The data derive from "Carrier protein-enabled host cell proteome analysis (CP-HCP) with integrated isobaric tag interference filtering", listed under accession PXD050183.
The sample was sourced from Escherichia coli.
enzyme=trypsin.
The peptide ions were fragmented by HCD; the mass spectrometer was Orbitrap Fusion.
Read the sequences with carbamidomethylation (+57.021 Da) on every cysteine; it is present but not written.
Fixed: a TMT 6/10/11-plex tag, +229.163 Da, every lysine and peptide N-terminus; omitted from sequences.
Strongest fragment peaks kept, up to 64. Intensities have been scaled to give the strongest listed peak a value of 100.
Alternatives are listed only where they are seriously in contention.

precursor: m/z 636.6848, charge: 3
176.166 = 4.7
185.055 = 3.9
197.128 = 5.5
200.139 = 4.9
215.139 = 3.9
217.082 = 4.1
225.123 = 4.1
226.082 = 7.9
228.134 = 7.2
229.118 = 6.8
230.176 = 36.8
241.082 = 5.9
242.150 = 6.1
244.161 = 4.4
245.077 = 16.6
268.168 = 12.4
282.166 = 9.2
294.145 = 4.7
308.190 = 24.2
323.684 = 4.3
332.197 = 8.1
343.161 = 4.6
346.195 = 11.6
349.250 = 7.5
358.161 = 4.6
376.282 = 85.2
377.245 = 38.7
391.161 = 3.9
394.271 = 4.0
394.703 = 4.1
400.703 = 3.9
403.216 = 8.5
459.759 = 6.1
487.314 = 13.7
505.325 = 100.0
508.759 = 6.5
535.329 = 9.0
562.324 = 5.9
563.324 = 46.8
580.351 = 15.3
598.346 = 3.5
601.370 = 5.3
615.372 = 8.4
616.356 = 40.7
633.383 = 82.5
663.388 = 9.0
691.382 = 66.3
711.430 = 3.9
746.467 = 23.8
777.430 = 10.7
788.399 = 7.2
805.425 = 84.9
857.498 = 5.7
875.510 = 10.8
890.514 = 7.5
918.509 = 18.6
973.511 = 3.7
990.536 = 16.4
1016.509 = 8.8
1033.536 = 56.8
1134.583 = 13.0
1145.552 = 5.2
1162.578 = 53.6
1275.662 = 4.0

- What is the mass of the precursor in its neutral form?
  The neutral mass is 1907.033 Da, from (m/z − 1.00728) × 3.

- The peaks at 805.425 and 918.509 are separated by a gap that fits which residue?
  Delta = 113.084; match: leucine or isoleucine (L/I) (residue mass 113.084).

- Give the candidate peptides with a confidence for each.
  FWQNLDELQEK
Confidence: almost certain, 99%
Could also be: none found

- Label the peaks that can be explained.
  internal NL-CO (200.139); internal DE-CO (217.082); internal NL (228.134); internal LD (229.118); internal LQ (242.150); y2-H2O^2 (244.161); internal DE (245.077); y3-H2O^2 (308.190); internal NLD (343.161); a1 (349.250); internal LDE (358.161); y1 (376.282); b1 (377.245); y2-H2O (487.314); y2 (505.325); a2 (535.329); b2 (563.324); y3-H2O (615.372); y3-NH3 (616.356); y3 (633.383); a3 (663.388); b3 (691.382); y4 (746.467); a4 (777.430); b4-NH3 (788.399); b4 (805.425); y5-H2O (857.498); y5 (875.510); a5 (890.514); b5 (918.509); y6-NH3 (973.511); y6 (990.536); b6-NH3 (1016.509); b6 (1033.536); a7 (1134.583); b7-NH3 (1145.552); b7 (1162.578); b8 (1275.662)

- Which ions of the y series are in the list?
  y1, y2, y3, y4, y5 and y6.

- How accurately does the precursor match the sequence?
  The error is +6.9 ppm relative to the theoretical m/z of 636.6804.